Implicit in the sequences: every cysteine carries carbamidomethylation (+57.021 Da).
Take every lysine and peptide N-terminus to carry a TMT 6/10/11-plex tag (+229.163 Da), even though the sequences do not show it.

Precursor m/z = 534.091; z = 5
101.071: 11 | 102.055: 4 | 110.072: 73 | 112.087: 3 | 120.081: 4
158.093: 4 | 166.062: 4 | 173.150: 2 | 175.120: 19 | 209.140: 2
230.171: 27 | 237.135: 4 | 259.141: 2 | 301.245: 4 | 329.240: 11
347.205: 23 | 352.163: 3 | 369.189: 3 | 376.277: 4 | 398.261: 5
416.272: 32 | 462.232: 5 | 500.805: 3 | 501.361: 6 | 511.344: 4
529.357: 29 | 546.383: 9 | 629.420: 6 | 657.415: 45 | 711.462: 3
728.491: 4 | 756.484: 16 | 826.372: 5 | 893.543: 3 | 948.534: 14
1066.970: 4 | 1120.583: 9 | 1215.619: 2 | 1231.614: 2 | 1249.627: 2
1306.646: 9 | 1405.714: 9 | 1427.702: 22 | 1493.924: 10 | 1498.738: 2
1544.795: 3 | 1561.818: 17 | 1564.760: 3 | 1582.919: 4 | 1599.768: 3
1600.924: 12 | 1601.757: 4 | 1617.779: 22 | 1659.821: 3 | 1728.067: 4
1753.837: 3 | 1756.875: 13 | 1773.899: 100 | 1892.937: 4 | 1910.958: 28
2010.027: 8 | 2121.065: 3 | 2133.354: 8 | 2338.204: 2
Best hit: VSLQVHPDRVGEGDKEDATR - very high, 99%
Calculated mass: 2665.4189 Da | Matched intensity: 80% | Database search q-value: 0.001 | Taxon: Homo sapiens
Labelled peaks: 101.071 (Imm-Q); 102.055 (Imm-E); 110.072 (Imm-H); 112.087 (Imm-R-NH3); 158.093 (y1-NH3); 175.120 (y1); 209.140 (internal VH-CO); 230.171 (tag ion); 237.135 (internal VH); 259.141 (y2-NH3); 301.245 (a1); 329.240 (b1); 347.205 (y3); 369.189 (internal PDR); 398.261 (b2-H2O); 416.272 (b2); 462.232 (y4); 501.361 (a3); 511.344 (b3-H2O); 529.357 (b3); 629.420 (a4); 657.415 (b4); 728.491 (a5); 756.484 (b5); 893.543 (b6); 948.534 (y6); 1120.583 (y8); 1231.614 (y9-H2O); 1249.627 (y9); 1306.646 (y10); 1405.714 (y11); 1544.795 (y12-NH3); 1561.818 (y12); 1659.821 (y13-NH3); 1756.875 (y14-NH3); 1773.899 (y14); 1892.937 (y15-H2O); 1910.958 (y15); 2010.027 (y16); 2121.065 (y17-NH3); 2338.204 (y19)

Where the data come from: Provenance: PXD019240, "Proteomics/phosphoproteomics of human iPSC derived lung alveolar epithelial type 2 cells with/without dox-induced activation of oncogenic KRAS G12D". Sample: Homo sapiens. Recorded for this sample: strain: iPSC line with NKX2-1 GFP and SFTPC tdTomato reporters; material: iPSC-derived alveolar epithelial type 2 cells; genotype: doxycycline-inducible KRAS G12D in AAVS1; extract: whole proteome; tmt mix: doxycycline vs vehicle. The peptides result from digestion with trypsin. Data were collected on Q Exactive HF-X. The software merged each recognised isotope cluster into one peak at charge 1.